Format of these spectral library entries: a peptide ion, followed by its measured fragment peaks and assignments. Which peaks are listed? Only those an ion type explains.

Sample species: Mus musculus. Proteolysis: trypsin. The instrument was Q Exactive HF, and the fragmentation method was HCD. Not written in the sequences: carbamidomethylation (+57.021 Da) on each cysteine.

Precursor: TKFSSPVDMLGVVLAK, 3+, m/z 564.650
    120.081 17 <immonium F>
    129.102 36 <y1-H2O>
    130.086 6 <y1-NH3>
    147.113 10 <y1>
    157.096 4 <int GV>
    169.133 8 <int PV-CO>
    197.128 5 <int PV>
    200.139 4 <y2-H2O>
    201.123 8 <y2-NH3>
    218.150 17 <y2>
    219.080 8 <int DM-CO>
    230.150 11 <b2>
    247.074 5 <int DM>
    256.165 25 <int GVV>
    312.155 16 <int PVD>
    315.666 9 <b6-H2O++>
    324.670 10 <b6++>
    331.233 21 <y3>
    369.249 10 <int LGVV>
    399.187 6 <int SPVD>
    412.290 4 <y4-H2O>
    430.301 16 <y4>
    431.719 5 <b8++>
    529.369 9 <y5>
    533.269 11 <b5-H2O>
    551.282 18 <b5>
    586.392 100 <y6>
    699.475 35 <y7>
    747.401 5 <b7>
    830.516 12 <y8>
    862.428 41 <b8>
    945.542 27 <y9>
    975.459 7 <b9-H2O>
    993.468 20 <b9>
Reliability: 0.99

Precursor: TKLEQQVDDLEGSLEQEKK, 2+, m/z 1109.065
    230.150 38 <b2>
    257.198 20 <y2-H2O>
    275.207 58 <y2>
    343.237 26 <b3>
    404.252 22 <y3>
    472.278 28 <b4>
    532.306 60 <y4>
    661.350 54 <y5>
    728.390 31 <b6>
    827.459 45 <b7>
    918.490 99 <y8>
    942.487 73 <b8>
    994.508 40 <y17++>
    1057.519 54 <b9>
    1100.043 27 <precursor-H2O++>
    1100.549 54 <precursor-NH3++>
    1160.605 90 <y10>
    1170.578 35 <b10>
    1275.629 76 <y11>
    1299.636 48 <b11>
    1390.664 100 <y12>
    1489.731 67 <y13>
    1600.761 27 <y14-NH3>
    1617.787 28 <y14>
    1728.816 33 <y15-NH3>
Reliability: 0.99